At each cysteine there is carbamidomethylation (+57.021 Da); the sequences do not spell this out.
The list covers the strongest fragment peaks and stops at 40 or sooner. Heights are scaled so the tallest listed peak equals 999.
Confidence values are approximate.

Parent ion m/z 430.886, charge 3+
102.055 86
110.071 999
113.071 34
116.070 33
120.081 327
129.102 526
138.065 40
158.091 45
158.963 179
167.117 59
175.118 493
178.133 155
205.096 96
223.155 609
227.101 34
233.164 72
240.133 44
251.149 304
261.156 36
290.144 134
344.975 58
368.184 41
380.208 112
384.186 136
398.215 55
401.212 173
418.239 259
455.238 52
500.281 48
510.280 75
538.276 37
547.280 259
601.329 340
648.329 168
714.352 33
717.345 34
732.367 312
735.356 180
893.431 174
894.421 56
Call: HIFGTSTEKDR
Estimated confidence: 0.99
Calculated monoisotopic mass: 1289.6364 Da; Intensity explained: 69%; Bond coverage: 9 of 10; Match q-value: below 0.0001; Measured neutral mass: 1289.636 Da; Stretches of unproven order: H1-I2
Ions assigned:
- immonium E, 102.055
- immonium H, 110.071
- immonium F, 120.081
- y1-NH3, 158.091
- y1, 175.118
- int FG, 205.096
- a2, 223.155
- int IF-CO, 233.164
- b2, 251.149
- int IF, 261.156
- y2, 290.144
- y6++, 368.184
- b3-H2O, 380.208
- b3, 398.215
- y3-NH3, 401.212
- y3, 418.239
- b4, 455.238
- b5-H2O, 538.276
- y4, 547.280
- y5, 648.329
- y6-H2O, 717.345
- y6, 735.356
- y8, 893.431

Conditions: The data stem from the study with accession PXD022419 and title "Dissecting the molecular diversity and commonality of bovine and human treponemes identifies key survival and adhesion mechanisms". Recorded for this sample: material: cell pellet. Digestion enzyme: trypsin. Acquisition instrument: Q Exactive.